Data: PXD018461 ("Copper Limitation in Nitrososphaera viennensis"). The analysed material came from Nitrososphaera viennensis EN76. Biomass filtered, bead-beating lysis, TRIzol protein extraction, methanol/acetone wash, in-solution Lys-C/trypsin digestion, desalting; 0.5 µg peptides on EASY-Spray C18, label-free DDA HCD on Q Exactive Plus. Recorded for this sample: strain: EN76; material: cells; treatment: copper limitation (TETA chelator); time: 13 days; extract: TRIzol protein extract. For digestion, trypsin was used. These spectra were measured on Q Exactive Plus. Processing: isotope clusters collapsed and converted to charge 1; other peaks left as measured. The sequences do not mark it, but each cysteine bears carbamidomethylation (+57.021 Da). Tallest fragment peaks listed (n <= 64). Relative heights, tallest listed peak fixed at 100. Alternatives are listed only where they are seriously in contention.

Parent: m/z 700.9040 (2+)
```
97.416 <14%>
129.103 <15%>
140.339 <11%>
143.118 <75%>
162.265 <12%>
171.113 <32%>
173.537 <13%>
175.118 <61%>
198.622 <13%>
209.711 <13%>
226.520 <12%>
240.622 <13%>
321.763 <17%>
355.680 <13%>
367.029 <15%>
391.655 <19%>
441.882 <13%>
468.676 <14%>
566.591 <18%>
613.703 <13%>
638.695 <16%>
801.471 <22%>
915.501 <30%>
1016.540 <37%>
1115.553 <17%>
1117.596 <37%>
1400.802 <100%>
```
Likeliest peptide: GILTTNHTFLKR, probability 90%
Modifications: none
Chemical formula: C63H105N19O17
Theoretical neutral mass: 1399.7936 Da
Error: -0.1 ppm
Source protein: Putative [LysW]-L-2-aminoadipate/[LysW]-L-glutamate phosphate reductase (argC, A0A060HRX8)
Protein positions: 240-251
Neutral mass: 1399.793 Da
Order not fixed by the main ion series: G1-I2, L3-N6, H7-K11
Fragment ions: 175.12 is y1 | 801.47 is y6 | 171.11 is b2 | 143.12 is a2 | 1400.80 is p